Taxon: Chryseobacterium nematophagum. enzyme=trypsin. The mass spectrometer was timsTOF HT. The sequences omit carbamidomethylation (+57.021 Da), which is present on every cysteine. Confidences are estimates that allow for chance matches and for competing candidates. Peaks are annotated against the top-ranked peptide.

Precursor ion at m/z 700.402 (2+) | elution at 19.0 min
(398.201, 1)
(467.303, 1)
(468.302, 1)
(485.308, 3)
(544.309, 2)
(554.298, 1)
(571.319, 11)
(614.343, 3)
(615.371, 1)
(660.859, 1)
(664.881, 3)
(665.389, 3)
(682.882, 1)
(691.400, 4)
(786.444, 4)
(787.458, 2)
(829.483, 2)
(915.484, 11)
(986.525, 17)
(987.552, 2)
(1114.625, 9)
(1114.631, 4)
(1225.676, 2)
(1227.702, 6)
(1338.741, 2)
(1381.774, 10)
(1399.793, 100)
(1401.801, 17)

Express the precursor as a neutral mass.
Applying (m/z − 1.00728) × 2 yields 1398.789 Da.

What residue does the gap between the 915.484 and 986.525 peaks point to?
Subtraction gives 71.041, which matches the residue mass of alanine (A) (71.037).

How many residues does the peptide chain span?
Length: 13 residues.

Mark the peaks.
571.319 → y5
786.444 → y7
915.484 → y8
986.525 → y9
1114.625 → y10
1227.702 → y11
664.881 → y12(2+)
485.308 → b5
614.343 → b6
829.483 → b8
1225.676 → b12
554.298 → y5-NH3
467.303 → b5-H2O
691.400 → precursor-H2O(2+)
1399.793 → precursor
665.389 → y12(2+) iso1

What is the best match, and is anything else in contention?
ATIKAESKPALDR (prob. 0.99)